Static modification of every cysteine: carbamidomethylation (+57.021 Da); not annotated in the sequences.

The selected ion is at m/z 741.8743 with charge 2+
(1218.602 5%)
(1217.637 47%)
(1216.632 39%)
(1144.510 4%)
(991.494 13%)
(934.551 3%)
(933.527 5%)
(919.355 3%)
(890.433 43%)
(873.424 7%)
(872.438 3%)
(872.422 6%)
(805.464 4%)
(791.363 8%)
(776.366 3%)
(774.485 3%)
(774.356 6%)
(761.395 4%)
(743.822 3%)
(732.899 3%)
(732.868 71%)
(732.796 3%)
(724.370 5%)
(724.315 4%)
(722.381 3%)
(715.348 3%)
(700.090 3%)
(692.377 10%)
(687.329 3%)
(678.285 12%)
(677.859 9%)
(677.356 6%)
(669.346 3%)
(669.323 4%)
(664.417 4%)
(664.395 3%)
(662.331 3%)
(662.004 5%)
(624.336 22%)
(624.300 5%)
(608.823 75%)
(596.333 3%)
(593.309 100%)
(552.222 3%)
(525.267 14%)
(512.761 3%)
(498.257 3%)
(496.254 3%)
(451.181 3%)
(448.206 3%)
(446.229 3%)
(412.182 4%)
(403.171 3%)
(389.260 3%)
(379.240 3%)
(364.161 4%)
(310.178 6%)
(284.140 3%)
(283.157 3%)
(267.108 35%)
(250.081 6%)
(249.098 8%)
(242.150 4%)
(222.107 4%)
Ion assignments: no ion series assigned
Candidate sequences: no peptide assigned

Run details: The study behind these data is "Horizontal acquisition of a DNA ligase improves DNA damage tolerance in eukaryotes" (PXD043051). The sample was prepared from Adineta vaga. Recorded for this sample: material: whole animal soluble protein extract. The enzyme used for digestion was trypsin. The instrument used was timsTOF Pro.